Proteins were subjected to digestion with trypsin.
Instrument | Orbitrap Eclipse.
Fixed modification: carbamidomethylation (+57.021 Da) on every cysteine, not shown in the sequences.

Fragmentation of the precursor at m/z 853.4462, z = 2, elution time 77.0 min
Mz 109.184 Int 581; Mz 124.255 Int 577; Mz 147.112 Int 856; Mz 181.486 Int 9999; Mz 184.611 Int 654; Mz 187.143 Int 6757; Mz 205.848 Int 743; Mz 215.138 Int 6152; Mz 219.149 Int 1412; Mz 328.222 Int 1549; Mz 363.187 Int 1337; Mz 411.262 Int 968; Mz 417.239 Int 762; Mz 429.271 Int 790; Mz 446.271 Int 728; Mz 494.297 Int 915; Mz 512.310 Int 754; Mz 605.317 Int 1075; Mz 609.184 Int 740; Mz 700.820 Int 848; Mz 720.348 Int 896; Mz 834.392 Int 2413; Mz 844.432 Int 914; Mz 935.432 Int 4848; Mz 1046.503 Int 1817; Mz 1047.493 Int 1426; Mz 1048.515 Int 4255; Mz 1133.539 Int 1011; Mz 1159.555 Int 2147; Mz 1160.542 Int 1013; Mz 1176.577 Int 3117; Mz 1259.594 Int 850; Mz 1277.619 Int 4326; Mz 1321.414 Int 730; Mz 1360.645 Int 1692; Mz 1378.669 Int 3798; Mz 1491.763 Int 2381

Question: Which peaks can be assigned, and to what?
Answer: a2 187.143 | b2 215.138 | y8 935.432 | y11 1277.619 | y9 1048.515 | y12 1378.669 | y10 1176.577 | y7 834.392 | y13 1491.763 | y10-NH3 1159.555 | y12-H2O 1360.645 | b3 328.222 | y3 363.187 | y5 605.317 | b4-H2O 411.262 | precursor-H2O++ 844.432 | y6 720.348 | y1 147.112 | y11-H2O 1259.594 | b4 429.271 | b5-H2O 512.310

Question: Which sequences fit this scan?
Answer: TILTTQLTNDELSEK
Match confidence: near certain

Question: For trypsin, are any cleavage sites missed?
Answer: No.